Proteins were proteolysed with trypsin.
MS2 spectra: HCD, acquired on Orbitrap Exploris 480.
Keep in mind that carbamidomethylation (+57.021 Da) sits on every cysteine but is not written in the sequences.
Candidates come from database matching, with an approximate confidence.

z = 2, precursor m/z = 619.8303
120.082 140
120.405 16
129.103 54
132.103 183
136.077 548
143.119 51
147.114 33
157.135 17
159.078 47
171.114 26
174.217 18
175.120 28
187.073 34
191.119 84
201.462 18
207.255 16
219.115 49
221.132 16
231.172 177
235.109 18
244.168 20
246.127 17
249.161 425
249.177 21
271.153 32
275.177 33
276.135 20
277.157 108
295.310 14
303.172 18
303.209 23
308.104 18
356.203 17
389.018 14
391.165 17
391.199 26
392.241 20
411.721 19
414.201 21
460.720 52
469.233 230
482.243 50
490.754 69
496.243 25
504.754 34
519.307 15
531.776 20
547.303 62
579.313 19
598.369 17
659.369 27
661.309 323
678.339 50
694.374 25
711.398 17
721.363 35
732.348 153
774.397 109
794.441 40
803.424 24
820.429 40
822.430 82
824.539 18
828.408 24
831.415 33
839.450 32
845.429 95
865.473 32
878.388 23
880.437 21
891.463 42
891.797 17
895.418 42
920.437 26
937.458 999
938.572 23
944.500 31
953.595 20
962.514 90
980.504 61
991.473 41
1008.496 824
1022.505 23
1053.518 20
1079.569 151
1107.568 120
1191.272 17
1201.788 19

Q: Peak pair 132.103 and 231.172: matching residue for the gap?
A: The peaks are 99.069 apart, matching valine (V) with residue mass 99.068.

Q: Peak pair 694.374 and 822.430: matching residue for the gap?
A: A residue mass of 128.059, that of glutamine (Q), matches the observed gap of 128.056.

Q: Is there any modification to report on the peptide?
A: No, none to report.

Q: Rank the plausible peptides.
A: YINRFQDAVL
Posterior probability: 99%

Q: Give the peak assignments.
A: 132.10 is y(1), 231.17 is y(2), 962.51 is y(8), 277.16 is b(2), 391.20 is b(3), 547.30 is b(4), 694.37 is b(5), 822.43 is b(6), 411.72 is b(6)²⁺, 937.46 is b(7), 469.23 is b(7)²⁺, 1008.50 is b(8), 504.75 is b(8)²⁺, 1107.57 is b(9), 944.50 is y(8)-H2O, 920.44 is b(7)-NH3, 460.72 is b(7)-NH3²⁺, 991.47 is b(8)-NH3, 496.24 is b(8)-NH3²⁺, 249.16 is a(2), 519.31 is a(4), 794.44 is a(6), 980.50 is a(8), 1079.57 is a(9), 143.12 is internal-AV-CO, 159.08 is internal-DA-CO, 171.11 is internal-AV, 187.07 is internal-DA, 271.15 is internal-NR, 276.14 is internal-FQ, 391.17 is internal-FQD, 414.20 is internal-QDAV, 120.08 is imm. F, 136.08 is imm. Y

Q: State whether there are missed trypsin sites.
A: The peptide has 1, after R4.